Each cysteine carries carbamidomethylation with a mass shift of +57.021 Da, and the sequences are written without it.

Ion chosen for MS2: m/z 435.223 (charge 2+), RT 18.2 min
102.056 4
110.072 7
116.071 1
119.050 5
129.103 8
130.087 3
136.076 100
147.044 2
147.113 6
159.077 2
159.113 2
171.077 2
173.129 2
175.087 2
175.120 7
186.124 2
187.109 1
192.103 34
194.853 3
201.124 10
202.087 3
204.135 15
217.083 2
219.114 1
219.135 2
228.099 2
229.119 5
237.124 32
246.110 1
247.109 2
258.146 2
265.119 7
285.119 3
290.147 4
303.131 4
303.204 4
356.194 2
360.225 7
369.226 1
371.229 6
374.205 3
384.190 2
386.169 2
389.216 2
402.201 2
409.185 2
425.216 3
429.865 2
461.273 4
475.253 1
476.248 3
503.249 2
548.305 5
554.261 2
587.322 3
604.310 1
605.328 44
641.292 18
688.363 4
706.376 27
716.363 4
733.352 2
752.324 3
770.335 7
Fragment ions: y1-H2O (129.103), y1-NH3 (130.087), immonium Y (136.076), y1 (147.113), int TG (159.077), y2-H2O (186.124), y2-NH3 (187.109), y2 (204.135), int TGS-H2O (228.099), a2 (237.124), int TGS (246.110), b2-H2O (247.109), int TGV (258.146), b2 (265.119), int GSTG (303.131), y3 (303.204), y4 (360.225), y5 (461.273), y6 (548.305), y7-H2O (587.322), y7 (605.328), y8-H2O (688.363), y8 (706.376)
Assignment: YTGSTGVGK - 99%
Calculated monoisotopic mass: 868.4290 Da
Explained intensity: 63%
Backbone bonds with an ion: 8 of 8
From protein: Aldehyde dehydrogenase, dimeric NADP-preferring (ALDH3A1, P30838)
Position in protein: 186-194
Residues whose order the peaks leave open: none

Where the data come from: The sample material stems from Homo sapiens. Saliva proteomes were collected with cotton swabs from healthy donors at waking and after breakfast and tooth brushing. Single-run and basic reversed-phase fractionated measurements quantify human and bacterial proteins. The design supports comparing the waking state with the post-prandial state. Experimental condition: material: saliva; clinical group: healthy; fraction: 4. Fragmentation technique: HCD.